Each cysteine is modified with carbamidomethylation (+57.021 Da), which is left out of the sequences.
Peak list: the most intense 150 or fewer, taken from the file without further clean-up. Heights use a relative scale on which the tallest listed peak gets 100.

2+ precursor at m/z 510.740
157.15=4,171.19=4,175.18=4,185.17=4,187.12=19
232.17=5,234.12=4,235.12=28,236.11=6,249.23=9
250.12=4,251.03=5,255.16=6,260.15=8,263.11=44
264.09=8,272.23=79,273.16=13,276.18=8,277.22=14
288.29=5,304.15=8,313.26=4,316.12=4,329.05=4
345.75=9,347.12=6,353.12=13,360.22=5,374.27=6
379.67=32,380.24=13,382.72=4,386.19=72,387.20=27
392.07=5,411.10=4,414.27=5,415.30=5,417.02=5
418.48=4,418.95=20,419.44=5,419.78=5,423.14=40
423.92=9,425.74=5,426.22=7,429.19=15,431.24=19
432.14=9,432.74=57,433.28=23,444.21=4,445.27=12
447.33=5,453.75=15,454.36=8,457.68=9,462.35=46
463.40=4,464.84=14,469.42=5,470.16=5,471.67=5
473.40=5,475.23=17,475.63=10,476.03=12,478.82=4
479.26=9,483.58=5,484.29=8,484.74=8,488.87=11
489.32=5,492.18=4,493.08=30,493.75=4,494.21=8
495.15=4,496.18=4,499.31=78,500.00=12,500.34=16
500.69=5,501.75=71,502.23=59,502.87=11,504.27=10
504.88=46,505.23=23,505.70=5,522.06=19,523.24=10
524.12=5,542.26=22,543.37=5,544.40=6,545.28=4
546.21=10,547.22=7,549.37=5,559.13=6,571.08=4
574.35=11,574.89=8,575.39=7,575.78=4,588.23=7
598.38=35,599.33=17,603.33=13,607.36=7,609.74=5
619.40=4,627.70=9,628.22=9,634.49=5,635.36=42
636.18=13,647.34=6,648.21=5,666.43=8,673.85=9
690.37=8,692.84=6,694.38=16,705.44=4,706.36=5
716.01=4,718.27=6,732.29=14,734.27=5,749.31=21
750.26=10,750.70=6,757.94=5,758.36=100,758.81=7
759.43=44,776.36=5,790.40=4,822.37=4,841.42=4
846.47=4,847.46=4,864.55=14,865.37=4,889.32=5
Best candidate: MMCVLNPR
Confidence in the match: 0.99
Mods: only the fixed ones
Molecular formula: C41H73N13O11S3
Backbone bonds with an ion: 7 of 7
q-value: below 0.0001
Protein match: Protein YIPF (AB1Y20_013829, A0AB34IHZ5)
Position in protein: 49-56
Precursor neutral mass: 1019.465 Da
Order not shown by the fragments: none
Matched peaks:
157.15	y1-18
175.18	y1
235.12	a2
255.16	y2-17
263.11	b2
272.23	y2
379.67	y6^2
386.19	y3
387.20	y3 13C
423.14	b3
445.27	y7^2
499.31	y4
501.75	p-18^2
504.27	b4-18
598.38	y5
599.33	y5 13C
635.36	b5
636.18	b5 13C
732.29	b6-17
749.31	b6
750.26	b6 13C
758.36	y6
846.47	b7

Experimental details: Species: Prymnesium parvum. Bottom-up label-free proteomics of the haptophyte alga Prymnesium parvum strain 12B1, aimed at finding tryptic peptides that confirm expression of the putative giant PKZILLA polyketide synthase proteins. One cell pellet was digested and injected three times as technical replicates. Recorded for this sample: strain: 12B1; material: lyophilized cell pellet; extract: tryptic peptides (urea/SDS lysate). Digestion of the proteins employed trypsin. Run on Orbitrap Fusion, fragmented with CID. Fragment tolerance: 0.5 m/z.